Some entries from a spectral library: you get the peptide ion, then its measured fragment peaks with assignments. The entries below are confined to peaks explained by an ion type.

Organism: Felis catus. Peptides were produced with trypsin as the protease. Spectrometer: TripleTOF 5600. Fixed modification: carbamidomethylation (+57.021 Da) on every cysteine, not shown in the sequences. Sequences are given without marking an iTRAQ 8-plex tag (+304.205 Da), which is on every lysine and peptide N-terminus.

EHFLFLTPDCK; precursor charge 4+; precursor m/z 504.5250
110.070 [94%] <imm(H)>
286.157 [85%] <b2++>
305.207 [54%] <whole tag>
416.233 [28%] <b4++>
434.250 [100%] <b1>
451.310 [85%] <y1>
543.312 [41%] <a2>
571.313 [82%] <b2>
611.337 [25%] <y2>
690.380 [34%] <a3>
718.386 [25%] <b3>
831.470 [43%] <b4>
Match confidence: 0.99

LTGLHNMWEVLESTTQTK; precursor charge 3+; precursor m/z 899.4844
110.073 [33%] <imm(H)>
418.288 [34%] <b1>
451.316 [26%] <y1>
552.369 [35%] <y2>
576.359 [23%] <b3>
680.416 [23%] <y3>
689.449 [56%] <b4>
743.390 [21%] <b10++>
781.458 [31%] <y4>
826.506 [36%] <b5>
882.515 [22%] <y5>
940.542 [100%] <b6>
1071.606 [20%] <b7>
1080.587 [12%] <y7-H2O>
1098.605 [24%] <y7>
1257.657 [34%] <b8>
1386.726 [44%] <b9>
1439.776 [15%] <y10>
Match confidence: 0.99

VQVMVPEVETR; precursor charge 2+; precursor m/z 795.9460
175.118 [51%] <y1>
276.165 [22%] <y2>
532.350 [29%] <b2>
631.412 [22%] <b3>
730.365 [52%] <y6>
762.443 [21%] <b4>
829.446 [20%] <y7>
861.506 [24%] <b5>
960.499 [32%] <y8>
1059.559 [31%] <y9>
1170.583 [28%] <y10-NH3>
1187.612 [100%] <y10>
Match confidence: 0.99